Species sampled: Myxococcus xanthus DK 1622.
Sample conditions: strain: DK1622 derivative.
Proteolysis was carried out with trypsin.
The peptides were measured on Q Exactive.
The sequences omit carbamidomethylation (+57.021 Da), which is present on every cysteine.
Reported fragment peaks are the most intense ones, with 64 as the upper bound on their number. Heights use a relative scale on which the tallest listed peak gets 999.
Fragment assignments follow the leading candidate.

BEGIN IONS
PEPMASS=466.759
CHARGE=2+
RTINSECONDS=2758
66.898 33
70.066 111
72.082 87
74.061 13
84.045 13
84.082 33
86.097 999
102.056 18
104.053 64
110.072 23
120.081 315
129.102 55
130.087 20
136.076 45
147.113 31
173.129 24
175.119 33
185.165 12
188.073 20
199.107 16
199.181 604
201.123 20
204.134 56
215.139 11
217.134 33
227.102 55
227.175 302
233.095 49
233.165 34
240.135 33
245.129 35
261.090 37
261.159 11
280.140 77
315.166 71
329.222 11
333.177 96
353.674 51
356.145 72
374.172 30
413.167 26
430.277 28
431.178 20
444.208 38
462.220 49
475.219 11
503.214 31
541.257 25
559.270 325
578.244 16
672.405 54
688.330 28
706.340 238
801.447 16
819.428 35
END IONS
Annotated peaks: 70.066: Imm-P, 84.045: Imm-E-H2O, 84.082: Imm-K-NH3, 86.097: Imm-L/I, 102.056: Imm-E, 120.081: Imm-F, 129.102: y1-H2O, 130.087: y1-NH3, 147.113: y1, 199.107: int. PE-CO, 199.181: a2, 204.134: y2, 217.134: int. FP-CO, 227.102: int. PE, 227.175: b2, 233.165: int. LF-CO, 245.129: int. FP, 261.159: int. LF, 280.140: y5^2, 315.166: y3-H2O, 333.177: y3, 353.674: y6^2, 356.145: int. PEE, 374.172: int. FPE, 413.167: int. PEEG, 444.208: y4-H2O, 462.220: y4, 503.214: int. FPEE, 541.257: y5-H2O, 559.270: y5, 688.330: y6-H2O, 706.340: y6, 819.428: y7
Possible sequences:
1. LLFPEEGK: very high
Chemical formula: C44H69N9O13 | Theoretical neutral mass: 931.5015 Da | Matched intensity: 86% | Bond coverage: 7 of 7 | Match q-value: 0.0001 | Precursor neutral mass: 931.503 Da